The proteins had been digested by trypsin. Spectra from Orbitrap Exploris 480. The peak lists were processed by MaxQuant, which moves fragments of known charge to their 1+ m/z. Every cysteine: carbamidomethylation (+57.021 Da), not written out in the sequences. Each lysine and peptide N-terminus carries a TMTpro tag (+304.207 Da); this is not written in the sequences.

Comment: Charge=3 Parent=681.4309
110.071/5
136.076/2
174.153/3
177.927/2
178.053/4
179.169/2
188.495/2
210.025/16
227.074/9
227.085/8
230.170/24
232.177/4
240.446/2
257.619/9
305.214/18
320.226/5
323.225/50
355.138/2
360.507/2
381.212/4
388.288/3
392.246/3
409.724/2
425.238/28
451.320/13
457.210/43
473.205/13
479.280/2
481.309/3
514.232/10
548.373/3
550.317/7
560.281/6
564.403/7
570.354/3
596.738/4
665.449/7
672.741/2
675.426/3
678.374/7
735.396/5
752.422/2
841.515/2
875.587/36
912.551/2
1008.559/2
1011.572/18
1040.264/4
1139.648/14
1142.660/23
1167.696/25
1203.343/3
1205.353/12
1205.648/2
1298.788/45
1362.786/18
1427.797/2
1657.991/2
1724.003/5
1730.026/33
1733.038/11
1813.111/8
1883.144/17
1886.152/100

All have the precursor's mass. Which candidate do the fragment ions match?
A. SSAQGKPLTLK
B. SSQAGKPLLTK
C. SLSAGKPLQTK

Selected: A, SSAQGKPLTLK.

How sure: confident
Ions assigned: y1 (451.320); y2 (564.403); y3 (665.449); y5 (875.587); b1 (392.246); b2 (479.280); b3 (550.317); b4 (678.374); b5 (735.396); b6 (1167.696); p-H2O³⁺ (675.426); whole tag (305.214)